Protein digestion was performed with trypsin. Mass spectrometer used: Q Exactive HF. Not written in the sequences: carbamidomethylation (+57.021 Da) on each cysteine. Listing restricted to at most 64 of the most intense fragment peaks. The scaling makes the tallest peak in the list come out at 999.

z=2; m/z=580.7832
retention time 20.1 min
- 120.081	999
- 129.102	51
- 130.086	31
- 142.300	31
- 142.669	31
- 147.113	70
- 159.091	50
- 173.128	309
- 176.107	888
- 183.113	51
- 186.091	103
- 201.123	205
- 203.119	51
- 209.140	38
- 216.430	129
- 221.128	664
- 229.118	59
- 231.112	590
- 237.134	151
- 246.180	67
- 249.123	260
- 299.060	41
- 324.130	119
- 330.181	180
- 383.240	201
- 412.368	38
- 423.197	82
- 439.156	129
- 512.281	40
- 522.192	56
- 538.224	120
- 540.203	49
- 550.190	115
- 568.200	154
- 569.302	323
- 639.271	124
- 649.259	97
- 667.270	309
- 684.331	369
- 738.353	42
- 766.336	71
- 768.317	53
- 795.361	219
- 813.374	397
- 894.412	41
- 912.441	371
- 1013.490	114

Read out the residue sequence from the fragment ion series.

Precursor: m/z 580.7832; charge: 2+; neutral mass: 1159.552 Da.

From the C-terminus, the y series, with water plus one proton (19.018) as its origin:
y1 147.113: +128.095 = K
y2 246.180: +99.067 = V
y3 383.240: +137.060 = H
y4 512.281: +129.041 = E
y5 569.302: +57.021 = G
y6 684.331: +115.029 = perhaps D
y7 813.374: +129.043 = E
y8 912.441: +99.067 = V
y9 1013.490: +101.049 = T
Final y -> MH+: 147.07 = F

Putting the steps together: FTVE(115.029 Da)GEHVK. This is not a full sequence.

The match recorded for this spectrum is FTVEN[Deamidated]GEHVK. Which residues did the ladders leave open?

The gap of 115.029 is N[Deamidated], calculated 115.027.
Whole peptide: calculated 1159.551 Da, measured 1159.552.

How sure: firm
Labelled peaks: 120.081 [imm(F)] | 129.102 [y_1-H2O] | 130.086 [y_1-NH3] | 147.113 [y_1] | 173.128 [TV-CO internal] | 183.113 [TV-H2O internal] | 201.123 [TV internal] | 209.140 [HV-CO internal] | 221.128 [a_2] | 229.118 [VE internal] | 231.112 [b_2-H2O] | 237.134 [HV internal] | 246.180 [y_2] | 249.123 [b_2] | 324.130 [GEH internal] | 330.181 [b_3-H2O] | 383.240 [y_3] | 423.197 [GEHV internal] | 439.156 [N[Deamidated]GEH internal] | 512.281 [y_4] | 569.302 [y_5] | 684.331 [y_6] | 795.361 [y_7-H2O] | 813.374 [y_7] | 912.441 [y_8] | 1013.490 [y_9]